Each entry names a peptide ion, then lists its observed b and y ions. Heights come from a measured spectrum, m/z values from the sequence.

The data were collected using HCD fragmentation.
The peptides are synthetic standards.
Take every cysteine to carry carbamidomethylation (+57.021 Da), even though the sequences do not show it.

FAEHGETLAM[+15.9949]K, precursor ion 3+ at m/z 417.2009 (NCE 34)
451.724 = 999 = y8++,
365.185 = 986 = y3,
147.113 = 918 = y1,
294.148 = 844 = y2,
765.381 = 699 = y7,
772.326 = 266 = b7,
551.763 = 258 = y10++,
579.317 = 257 = y5,
219.113 = 217 = b2,
671.278 = 206 = b6,
478.269 = 148 = y4,
542.236 = 132 = b5,
243.111 = 124 = b4++,
485.214 = 110 = b4

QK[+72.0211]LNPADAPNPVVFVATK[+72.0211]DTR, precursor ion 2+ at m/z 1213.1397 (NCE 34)
1515.817 = 999 = y13,
276.167 = 531 = y2,
329.182 = 448 = b2,
1586.854 = 408 = y14,
1304.721 = 389 = y11,
1009.531 = 386 = y8,
763.394 = 330 = y6,
1869.970 = 254 = y17,
442.266 = 245 = b3,
1108.600 = 147 = y9,
692.357 = 123 = y5,
862.463 = 120 = y7,
175.119 = 120 = y1,
910.463 = 116 = b8,
1701.881 = 100 = y15,
556.309 = 97 = b4,
591.310 = 82 = y4,
1984.013 = 82 = y18,
391.194 = 58 = y3,
1772.918 = 49 = y16,
839.426 = 47 = b7,
935.489 = 45 = y17++,
1207.668 = 39 = y10,
1418.764 = 35 = y12,
653.362 = 35 = b5,
724.399 = 31 = b6

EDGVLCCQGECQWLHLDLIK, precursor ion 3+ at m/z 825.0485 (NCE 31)
302.098 = 999 = b3,
1036.989 = 868 = y16++,
147.113 = 840 = y1,
373.281 = 601 = y3,
900.432 = 546 = y14++,
980.447 = 507 = y15++,
1037.614 = 475 = y8,
514.251 = 401 = b5,
601.392 = 386 = y5,
738.451 = 381 = y6,
401.167 = 365 = b4,
488.308 = 365 = y4,
260.197 = 341 = y2,
245.077 = 235 = b2,
756.387 = 195 = y12++,
663.355 = 169 = y10++,
727.877 = 147 = y11++,
1454.746 = 134 = y11,
962.371 = 71 = b8,
187.144 = 49 = y3++,
1511.767 = 47 = y12,
1148.435 = 30 = b10,
426.271 = 28 = y7++

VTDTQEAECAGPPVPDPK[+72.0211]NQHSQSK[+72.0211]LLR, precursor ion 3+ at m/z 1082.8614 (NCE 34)
790.431 = 999 = y12++,
1043.058 = 709 = y17++,
1579.855 = 550 = y12,
896.471 = 497 = y14++,
1791.935 = 296 = y14,
903.526 = 265 = y7,
175.119 = 211 = y1,
1040.585 = 209 = y8,
1282.686 = 190 = y10,
1071.569 = 187 = y18++,
1168.643 = 132 = y9,
994.532 = 100 = y16++,
674.299 = 93 = b6,
816.494 = 89 = y6,
201.123 = 80 = b2,
688.435 = 72 = y5,
401.287 = 59 = y3,
545.257 = 56 = b5,
1107.087 = 55 = y19++,
288.203 = 55 = y2,
417.198 = 49 = b4,
641.847 = 41 = y10++,
874.379 = 39 = b8,
316.150 = 36 = b3

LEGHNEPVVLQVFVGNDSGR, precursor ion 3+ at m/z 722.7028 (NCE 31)
175.119 = 999 = y1,
605.264 = 993 = y6,
851.401 = 860 = y8,
704.332 = 718 = y7,
876.421 = 492 = b8,
950.469 = 449 = y9,
975.489 = 445 = b9,
488.248 = 404 = b9++,
1078.528 = 322 = y10,
319.172 = 285 = y3,
243.134 = 275 = b2,
680.300 = 259 = b6,
551.257 = 166 = b5,
924.468 = 166 = b17++,
658.354 = 152 = b12++,
300.155 = 151 = b3,
548.242 = 108 = y5,
544.790 = 77 = b10++,
389.180 = 77 = b7++,
1216.632 = 74 = b11,
434.199 = 62 = y4,
777.353 = 60 = b7,
219.111 = 55 = b4++,
539.767 = 52 = y10++,
232.140 = 38 = y2,
967.984 = 37 = b18++,
438.714 = 37 = b8++,
608.820 = 36 = b11++,
340.654 = 22 = b6++,
426.204 = 8 = y8++,
1315.700 = 8 = b12

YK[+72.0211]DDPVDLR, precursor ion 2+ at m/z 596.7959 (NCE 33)
599.351 = 999 = y5,
288.203 = 706 = y2,
829.405 = 647 = y7,
714.378 = 237 = y6,
364.187 = 194 = b2,
1029.521 = 172 = y8,
175.119 = 117 = y1,
479.214 = 81 = b3,
594.241 = 70 = b4,
515.264 = 60 = y8++,
403.230 = 55 = y3,
502.298 = 19 = y4,
905.389 = 10 = b7,
300.179 = 8 = y5++

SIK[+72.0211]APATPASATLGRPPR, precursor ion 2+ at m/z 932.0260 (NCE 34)
401.239 = 999 = b3,
1391.775 = 896 = y14,
888.510 = 814 = y17++,
696.391 = 656 = y14++,
175.119 = 600 = y1,
369.224 = 504 = y3,
1122.638 = 466 = y11,
831.968 = 417 = y16++,
731.910 = 348 = y15++,
561.823 = 345 = y11++,
1494.828 = 340 = b15,
1462.812 = 197 = y15,
472.277 = 181 = b4,
1223.686 = 180 = y12,
201.123 = 160 = b2

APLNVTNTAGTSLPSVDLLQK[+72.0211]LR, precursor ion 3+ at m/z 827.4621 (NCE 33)
1240.726 = 999 = y10,
957.573 = 289 = y7,
616.378 = 220 = y4,
842.546 = 212 = y6,
729.462 = 201 = y5,
1143.673 = 173 = y9,
620.867 = 140 = y10++,
175.119 = 125 = y1,
1056.641 = 125 = y8,
811.431 = 112 = b8,
488.319 = 98 = y3,
882.468 = 88 = b9,
495.293 = 86 = b5,
288.203 = 71 = y2,
939.489 = 57 = b10,
710.383 = 44 = b7,
396.224 = 39 = b4,
169.097 = 31 = b2,
596.340 = 31 = b6,
1127.569 = 29 = b12,
1040.537 = 26 = b11,
1353.810 = 23 = y11,
282.181 = 20 = b3,
1440.842 = 15 = y12,
1153.634 = 12 = b22++,
677.409 = 10 = y11++,
365.235 = 4 = y5++

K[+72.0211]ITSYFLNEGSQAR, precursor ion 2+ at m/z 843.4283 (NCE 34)
1372.649 = 999 = y12,
1021.506 = 550 = y9,
1271.601 = 393 = y11,
874.438 = 341 = y8,
761.354 = 289 = y7,
1184.569 = 276 = y10,
314.207 = 235 = b2,
415.255 = 223 = b3,
518.268 = 210 = y5,
175.119 = 99 = y1,
647.311 = 89 = y6,
1485.733 = 84 = y13,
246.156 = 34 = y2,
461.247 = 26 = y4,
374.215 = 20 = y3,
502.287 = 19 = b4,
511.257 = 18 = y9++,
665.350 = 11 = b5

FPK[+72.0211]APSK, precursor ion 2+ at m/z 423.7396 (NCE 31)
350.205 = 999 = y6++,
699.404 = 261 = y6,
602.351 = 178 = y5,
147.113 = 177 = y1,
331.198 = 140 = y3,
402.235 = 90 = y4,
516.282 = 80 = b4,
234.145 = 78 = y2,
445.245 = 61 = b3,
245.128 = 53 = b2,
301.679 = 33 = y5++,
307.171 = 17 = b5++,
700.366 = 17 = b6,
613.334 = 12 = b5,
350.687 = 4 = b6++

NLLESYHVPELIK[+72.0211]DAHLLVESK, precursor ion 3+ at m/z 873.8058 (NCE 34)
1663.927 = 999 = y14,
228.134 = 914 = b2,
234.145 = 827 = y2,
956.484 = 620 = b8,
341.218 = 592 = b3,
1211.663 = 479 = y10,
1011.547 = 405 = y9,
857.415 = 386 = b7,
832.467 = 374 = y14++,
896.520 = 343 = y8,
825.483 = 307 = y7,
575.340 = 297 = y5,
688.424 = 261 = y6,
462.256 = 259 = y4,
1196.642 = 225 = y20++,
147.113 = 221 = y1,
966.497 = 213 = b16++,
1182.579 = 213 = b10,
363.187 = 193 = y3,
1324.747 = 163 = y11,
1295.663 = 144 = b11,
1437.831 = 126 = y12,
606.335 = 124 = y10++,
1140.099 = 119 = y19++,
470.261 = 119 = b4,
1079.581 = 99 = b18++,
1023.039 = 98 = b17++,
950.531 = 92 = y16++,
1075.578 = 88 = y18++,
1408.747 = 85 = b12,
1566.874 = 83 = y13,
1193.636 = 80 = b20++,
1794.927 = 75 = b15,
882.001 = 75 = y15++,
557.293 = 71 = b5,
662.877 = 60 = y11++,
448.764 = 58 = y8++,
1608.863 = 47 = b13

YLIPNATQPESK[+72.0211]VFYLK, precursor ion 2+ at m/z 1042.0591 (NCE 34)
1182.641 = 999 = y9,
277.155 = 778 = b2,
570.329 = 273 = y4,
1693.880 = 247 = y14,
1411.747 = 161 = y11,
260.197 = 160 = y2,
147.113 = 155 = y1,
1310.699 = 125 = y10,
423.260 = 120 = y3,
1482.784 = 115 = y12,
956.545 = 108 = y7,
669.397 = 95 = y5,
1596.827 = 54 = y13